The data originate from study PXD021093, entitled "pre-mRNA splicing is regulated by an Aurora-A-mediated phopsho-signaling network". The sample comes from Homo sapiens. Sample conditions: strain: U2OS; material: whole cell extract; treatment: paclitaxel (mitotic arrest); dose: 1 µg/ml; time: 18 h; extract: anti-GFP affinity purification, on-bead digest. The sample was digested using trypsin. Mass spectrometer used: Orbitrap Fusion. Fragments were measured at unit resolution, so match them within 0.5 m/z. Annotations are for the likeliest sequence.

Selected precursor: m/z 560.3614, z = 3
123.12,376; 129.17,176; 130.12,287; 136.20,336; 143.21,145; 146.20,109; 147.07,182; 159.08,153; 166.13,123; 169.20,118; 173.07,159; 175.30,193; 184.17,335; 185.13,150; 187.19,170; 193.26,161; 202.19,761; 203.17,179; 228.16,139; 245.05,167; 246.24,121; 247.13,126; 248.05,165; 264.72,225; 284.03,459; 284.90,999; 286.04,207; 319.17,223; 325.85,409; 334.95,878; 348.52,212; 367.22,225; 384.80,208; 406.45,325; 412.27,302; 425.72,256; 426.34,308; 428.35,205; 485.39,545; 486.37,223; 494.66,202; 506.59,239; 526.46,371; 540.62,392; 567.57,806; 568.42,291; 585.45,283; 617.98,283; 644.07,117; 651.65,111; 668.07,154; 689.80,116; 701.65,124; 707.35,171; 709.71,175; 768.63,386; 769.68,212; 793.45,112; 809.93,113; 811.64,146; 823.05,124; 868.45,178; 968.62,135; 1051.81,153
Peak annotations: nothing assigned
Likeliest peptide: unknown
Precursor neutral mass: 1678.062 Da